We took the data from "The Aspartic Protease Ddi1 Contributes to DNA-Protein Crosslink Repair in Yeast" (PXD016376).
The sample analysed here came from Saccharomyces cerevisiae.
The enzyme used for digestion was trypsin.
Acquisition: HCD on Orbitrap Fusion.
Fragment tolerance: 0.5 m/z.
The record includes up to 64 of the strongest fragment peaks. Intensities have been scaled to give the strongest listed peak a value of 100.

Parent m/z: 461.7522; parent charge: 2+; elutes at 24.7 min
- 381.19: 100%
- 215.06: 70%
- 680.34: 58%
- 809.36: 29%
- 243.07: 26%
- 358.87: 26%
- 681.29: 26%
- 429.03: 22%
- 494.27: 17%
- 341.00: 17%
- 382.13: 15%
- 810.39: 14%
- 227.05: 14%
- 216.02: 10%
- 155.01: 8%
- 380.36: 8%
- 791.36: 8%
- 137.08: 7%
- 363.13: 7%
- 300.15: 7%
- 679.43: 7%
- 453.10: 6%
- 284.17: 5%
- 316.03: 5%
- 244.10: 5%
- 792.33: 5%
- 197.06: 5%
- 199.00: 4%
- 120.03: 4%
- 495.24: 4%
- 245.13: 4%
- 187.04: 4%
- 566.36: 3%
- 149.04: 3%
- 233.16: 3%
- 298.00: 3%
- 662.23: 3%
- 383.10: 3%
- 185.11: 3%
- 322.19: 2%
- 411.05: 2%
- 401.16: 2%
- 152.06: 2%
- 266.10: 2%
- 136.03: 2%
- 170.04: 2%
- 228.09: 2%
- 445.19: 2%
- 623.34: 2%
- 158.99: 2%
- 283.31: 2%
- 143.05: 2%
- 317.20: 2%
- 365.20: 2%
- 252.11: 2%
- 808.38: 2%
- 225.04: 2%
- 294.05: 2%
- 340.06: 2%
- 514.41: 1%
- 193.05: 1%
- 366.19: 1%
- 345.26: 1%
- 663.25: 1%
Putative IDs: {"LEGEIPEK(+8)": "99%"}
Intensity explained: 73%
Backbone bonds with an ion: 7 of 7
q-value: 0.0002
Source protein: Glycerol-1-phosphate phosphohydrolase 1 (GPP1, P41277)
Protein's organism: Saccharomyces cerevisiae
Observed mass: 921.490 Da
Peak identities: 155.01: y1 +K(+8), 284.17: y2 +E, 381.19: y3 +P, 494.27: y4 +I, 623.34: y5 +E, 680.34: y6 +G, 341.00: y6++, 809.36: y7 +E, 243.07: b2 +LE, 300.15: b3 +G, 429.03: b4 +E, 137.08: y1-H2O, 266.10: y2-H2O, 363.13: y3-H2O, 791.36: y7-H2O, 215.06: a2, 401.16: a4, 382.13: y3 isotope, 495.24: y4 isotope, 681.29: y6 isotope, 810.39: y7 isotope